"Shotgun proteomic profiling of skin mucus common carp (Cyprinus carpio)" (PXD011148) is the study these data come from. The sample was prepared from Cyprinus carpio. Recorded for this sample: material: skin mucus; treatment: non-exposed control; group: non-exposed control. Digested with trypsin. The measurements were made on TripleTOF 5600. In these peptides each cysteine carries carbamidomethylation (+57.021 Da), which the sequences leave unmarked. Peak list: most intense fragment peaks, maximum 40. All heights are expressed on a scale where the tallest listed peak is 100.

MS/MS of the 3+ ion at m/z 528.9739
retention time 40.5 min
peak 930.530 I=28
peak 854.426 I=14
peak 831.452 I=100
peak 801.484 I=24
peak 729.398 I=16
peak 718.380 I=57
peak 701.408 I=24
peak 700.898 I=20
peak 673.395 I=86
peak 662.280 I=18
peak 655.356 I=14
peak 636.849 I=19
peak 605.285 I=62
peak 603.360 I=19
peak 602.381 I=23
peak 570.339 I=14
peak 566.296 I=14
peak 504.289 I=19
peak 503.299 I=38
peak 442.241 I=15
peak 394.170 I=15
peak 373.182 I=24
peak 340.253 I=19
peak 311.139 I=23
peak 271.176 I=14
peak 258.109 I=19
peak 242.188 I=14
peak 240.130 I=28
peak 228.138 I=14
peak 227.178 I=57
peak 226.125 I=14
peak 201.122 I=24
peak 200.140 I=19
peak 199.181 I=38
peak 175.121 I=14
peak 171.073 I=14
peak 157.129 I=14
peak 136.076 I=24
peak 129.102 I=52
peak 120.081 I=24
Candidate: ALKDNIEKAVLSQR
Confidence: 0.99
Mods: none; Elemental formula: C68H121N21O22; Theoretical neutral mass: 1583.8995 Da; Error: +0.2 ppm; Bonds covered: 7 of 13; Order not shown by the fragments: A1-L2, D4-I6, A9-V10, L11-Q13
What each peak is:
ion	m/z
y6	673.395
y4	503.299
y8	930.530
y7	801.484
y3-NH3	373.182
y12(2+)	700.898
y11(2+)	636.849
y10-H2O(2+)	570.339
y1	175.121